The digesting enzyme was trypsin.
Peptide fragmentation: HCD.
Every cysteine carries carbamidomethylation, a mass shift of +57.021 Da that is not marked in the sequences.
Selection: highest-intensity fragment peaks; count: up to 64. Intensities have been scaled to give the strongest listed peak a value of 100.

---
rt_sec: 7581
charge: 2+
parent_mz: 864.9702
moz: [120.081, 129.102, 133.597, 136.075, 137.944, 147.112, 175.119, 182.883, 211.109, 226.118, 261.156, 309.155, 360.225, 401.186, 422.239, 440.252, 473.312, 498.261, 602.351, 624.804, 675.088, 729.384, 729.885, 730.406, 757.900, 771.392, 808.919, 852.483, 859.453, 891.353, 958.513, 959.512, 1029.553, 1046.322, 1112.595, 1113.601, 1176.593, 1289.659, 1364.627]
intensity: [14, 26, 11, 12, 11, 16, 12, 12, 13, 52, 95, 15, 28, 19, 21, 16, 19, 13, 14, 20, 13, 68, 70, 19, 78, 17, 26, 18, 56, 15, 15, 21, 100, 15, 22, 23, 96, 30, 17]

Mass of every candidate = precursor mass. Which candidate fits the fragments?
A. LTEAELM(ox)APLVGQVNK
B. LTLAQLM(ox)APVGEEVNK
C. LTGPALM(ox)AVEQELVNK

Answer: C
Match counts for b and y ions: 4 for A, 4 for B and 15 for C.

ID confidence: 99%
Interpreted peaks:
129.102,y1-H2O+
147.112,y1+
226.118,int GPA
261.156,y2+
360.225,y3+
422.239,b5-H2O+
440.252,b5+
473.312,y4+
602.351,y5+
729.384,y13++
729.885,y13++ iso1
730.406,y6+
757.900,y14++
771.392,b8+
859.453,y7+
958.513,y8+
1029.553,y9+
1112.595,y10-CH4SO+
1113.601,y10-CH4SO+ iso1
1176.593,y10+
1289.659,y11+